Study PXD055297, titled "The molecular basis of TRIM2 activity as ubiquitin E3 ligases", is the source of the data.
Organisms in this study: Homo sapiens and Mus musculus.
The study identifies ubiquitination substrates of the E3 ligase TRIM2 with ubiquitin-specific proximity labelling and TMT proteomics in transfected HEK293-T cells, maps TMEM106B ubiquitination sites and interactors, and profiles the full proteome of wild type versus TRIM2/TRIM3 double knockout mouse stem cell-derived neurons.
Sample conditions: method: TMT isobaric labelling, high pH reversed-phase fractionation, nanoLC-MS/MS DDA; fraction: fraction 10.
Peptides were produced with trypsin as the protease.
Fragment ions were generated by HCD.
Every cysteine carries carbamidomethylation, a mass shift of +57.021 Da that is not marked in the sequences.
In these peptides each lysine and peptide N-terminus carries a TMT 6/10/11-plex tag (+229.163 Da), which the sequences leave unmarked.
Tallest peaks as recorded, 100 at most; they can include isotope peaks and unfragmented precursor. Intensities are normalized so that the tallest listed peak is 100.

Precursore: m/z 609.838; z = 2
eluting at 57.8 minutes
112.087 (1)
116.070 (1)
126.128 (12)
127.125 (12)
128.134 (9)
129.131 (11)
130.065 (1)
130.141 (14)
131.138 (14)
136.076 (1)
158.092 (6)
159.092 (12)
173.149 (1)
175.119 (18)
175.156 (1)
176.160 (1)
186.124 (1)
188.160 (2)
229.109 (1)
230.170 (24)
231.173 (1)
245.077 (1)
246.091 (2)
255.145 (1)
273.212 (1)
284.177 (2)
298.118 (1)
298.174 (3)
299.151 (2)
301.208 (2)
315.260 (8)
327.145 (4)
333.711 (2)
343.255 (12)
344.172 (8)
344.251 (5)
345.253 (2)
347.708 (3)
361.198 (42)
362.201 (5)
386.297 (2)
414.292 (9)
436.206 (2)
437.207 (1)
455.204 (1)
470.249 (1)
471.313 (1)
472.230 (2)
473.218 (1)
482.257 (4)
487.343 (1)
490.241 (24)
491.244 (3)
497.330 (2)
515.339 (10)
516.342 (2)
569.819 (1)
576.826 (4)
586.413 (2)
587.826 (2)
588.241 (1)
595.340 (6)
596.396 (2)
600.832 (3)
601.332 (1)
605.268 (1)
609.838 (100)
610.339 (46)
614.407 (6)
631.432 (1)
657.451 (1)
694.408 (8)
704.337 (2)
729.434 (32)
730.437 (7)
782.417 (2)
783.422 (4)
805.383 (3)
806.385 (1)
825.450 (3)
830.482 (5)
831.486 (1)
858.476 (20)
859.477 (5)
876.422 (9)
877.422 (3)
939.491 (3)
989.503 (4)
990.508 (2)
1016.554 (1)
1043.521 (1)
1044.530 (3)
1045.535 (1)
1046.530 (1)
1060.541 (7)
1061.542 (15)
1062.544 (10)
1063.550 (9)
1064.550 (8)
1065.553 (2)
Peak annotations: y1 +R 175.119 | y2 +W 361.198 | y3 +E 490.241 | y4 +D 605.268 | y5 +V 704.337 | y6 +T 805.383 | y7 +A 876.422 | b1 +L 343.255 | b2 +A 414.292 | b3 +T 515.339 | b4 +V 614.407 | b5 +D 729.434 | b6 +E 858.476 | y1-NH3 158.092 | y2-NH3 344.172 | y3-H2O 472.230 | y3-NH3 473.218 | y4-NH3 588.241 | b3-H2O 497.330 | b4-H2O 596.396 | a1 315.260 | a2 386.297 | a3 487.343 | a4 586.413 | a6 830.482 | parent-H2O(2+) 600.832 | parent(2+) 609.838 | int DE 245.077 | immonium R-NH3 112.087 | immonium W 159.092 | tag ion 230.170 | reporter 126.128 | reporter 127.125 | reporter 128.134 | reporter 129.131 | reporter 130.141 | reporter 131.138 | tag ion 13C 231.173 | y2 13C 362.201 | y3 13C 491.244 | b3 13C 516.342 | parent-H2O(2+) 13C 601.332 | parent(2+) 13C 610.339 | b5 13C 730.437 | y6 13C 806.385 | a6 13C 831.486 | b6 13C 859.477 | y7 13C 877.422
Call: LATVDEWR
Confidence: secure
Explained intensity: 78%
Backbone bonds with an ion: 7 of 7
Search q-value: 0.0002
From protein: N-acylneuraminate cytidylyltransferase (Cmas, Q99KK2)
Observed mass: 1217.661 Da
Order not fixed by the main ion series: none